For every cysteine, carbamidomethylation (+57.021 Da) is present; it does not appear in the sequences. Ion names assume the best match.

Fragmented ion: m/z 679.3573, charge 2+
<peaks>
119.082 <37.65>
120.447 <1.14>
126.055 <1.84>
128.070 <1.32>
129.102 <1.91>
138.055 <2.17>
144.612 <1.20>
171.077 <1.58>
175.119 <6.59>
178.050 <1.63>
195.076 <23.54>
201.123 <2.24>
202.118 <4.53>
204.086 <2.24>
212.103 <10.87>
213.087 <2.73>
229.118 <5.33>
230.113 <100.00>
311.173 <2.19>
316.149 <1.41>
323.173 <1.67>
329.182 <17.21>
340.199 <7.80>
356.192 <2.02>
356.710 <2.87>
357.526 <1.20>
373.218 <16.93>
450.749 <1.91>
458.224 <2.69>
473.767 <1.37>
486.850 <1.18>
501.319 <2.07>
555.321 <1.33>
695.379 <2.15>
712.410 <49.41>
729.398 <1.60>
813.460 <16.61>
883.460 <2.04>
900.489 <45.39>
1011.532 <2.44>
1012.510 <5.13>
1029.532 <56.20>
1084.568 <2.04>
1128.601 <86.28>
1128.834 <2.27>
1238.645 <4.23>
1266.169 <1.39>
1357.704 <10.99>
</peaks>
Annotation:
mz,ion
175.119,y_1
201.123,internal VE-CO
202.118,a_2
212.103,b_2-H2O
213.087,b_2-NH3
229.118,internal VE
230.113,b_2
311.173,b_3-H2O
316.149,internal VES
329.182,b_3
340.199,internal PNK
356.192,y_3-NH3
356.710,y_6²⁺
373.218,y_3
450.749,y_8²⁺
458.224,b_4
501.319,y_4
695.379,y_6-NH3
712.410,y_6
813.460,y_7
883.460,y_8-NH3
900.489,y_8
1012.510,y_9-NH3
1029.532,y_9
1128.601,y_10
1238.645,y_11-H2O
1357.704,precursor
Best candidate: TQVESTPNKPTR
Estimated probability: 99%
Mods: none; Bonds covered: 8 of 11; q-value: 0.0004

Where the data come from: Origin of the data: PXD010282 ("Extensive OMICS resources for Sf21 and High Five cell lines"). Species in the dataset: Spodoptera frugiperda and Trichoplusia ni. Sample details: strain: Sf21; material: cells; extract: tryptic peptides, high pH reversed-phase prefractionated; method: MaxQuant Andromeda peak list, HCD FTMS. Digested with trypsin. Where isotope peaks gave a fragment's charge, it was converted to its singly charged m/z.